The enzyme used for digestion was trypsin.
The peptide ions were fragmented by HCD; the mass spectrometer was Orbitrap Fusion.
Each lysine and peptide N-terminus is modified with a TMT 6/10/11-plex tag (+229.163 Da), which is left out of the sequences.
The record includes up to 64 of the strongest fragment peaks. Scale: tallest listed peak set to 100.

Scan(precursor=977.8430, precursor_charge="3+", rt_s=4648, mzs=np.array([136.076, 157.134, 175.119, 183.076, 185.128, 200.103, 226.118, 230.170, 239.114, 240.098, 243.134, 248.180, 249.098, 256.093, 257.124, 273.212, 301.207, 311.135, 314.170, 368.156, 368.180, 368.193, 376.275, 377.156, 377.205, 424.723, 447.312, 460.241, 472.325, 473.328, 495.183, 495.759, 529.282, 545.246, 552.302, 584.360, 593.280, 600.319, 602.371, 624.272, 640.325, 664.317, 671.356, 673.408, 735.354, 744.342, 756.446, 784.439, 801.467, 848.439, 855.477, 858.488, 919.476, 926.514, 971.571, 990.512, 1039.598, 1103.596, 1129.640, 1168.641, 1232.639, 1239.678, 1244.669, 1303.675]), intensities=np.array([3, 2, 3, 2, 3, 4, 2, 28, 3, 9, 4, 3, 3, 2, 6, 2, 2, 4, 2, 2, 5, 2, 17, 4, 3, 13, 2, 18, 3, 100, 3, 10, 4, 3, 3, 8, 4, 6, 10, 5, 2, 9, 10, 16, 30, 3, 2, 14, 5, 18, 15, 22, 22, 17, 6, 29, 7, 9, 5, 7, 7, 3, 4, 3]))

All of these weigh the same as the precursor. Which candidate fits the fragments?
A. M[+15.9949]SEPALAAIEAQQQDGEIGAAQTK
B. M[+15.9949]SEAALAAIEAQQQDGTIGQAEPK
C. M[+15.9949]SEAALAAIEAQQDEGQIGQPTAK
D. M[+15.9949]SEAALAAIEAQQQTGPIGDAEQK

Answer: B
Count the b and y ions that match: 3 for A, 19 for B, 12 for C and 12 for D.

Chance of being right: 99%
What each peak is: 157.13 [int AL-CO], 185.13 [int AL], 200.10 [int AQ], 230.17 [whole tag], 243.13 [int IE], 257.12 [int QQ], 314.17 [int AIE], 376.28 [y1+], 377.21 [b1+], 473.33 [y2+], 529.28 [b3-CH4SO+], 584.36 [y3-H2O+], 593.28 [b3+], 600.32 [b4-CH4SO+], 602.37 [y3+], 664.32 [b4+], 671.36 [b5-CH4SO+], 673.41 [y4+], 735.35 [b5+], 784.44 [y5-NH3+], 801.47 [y5+], 848.44 [b6+], 855.48 [b7-CH4SO+], 858.49 [y6+], 919.48 [b7+], 926.51 [b8-CH4SO+], 971.57 [y7+], 990.51 [b8+], 1039.60 [b9-CH4SO+], 1103.60 [b9+], 1129.64 [y9+], 1168.64 [b10-CH4SO+], 1232.64 [b10+], 1239.68 [b11-CH4SO+], 1244.67 [y10+], 1303.68 [b11+]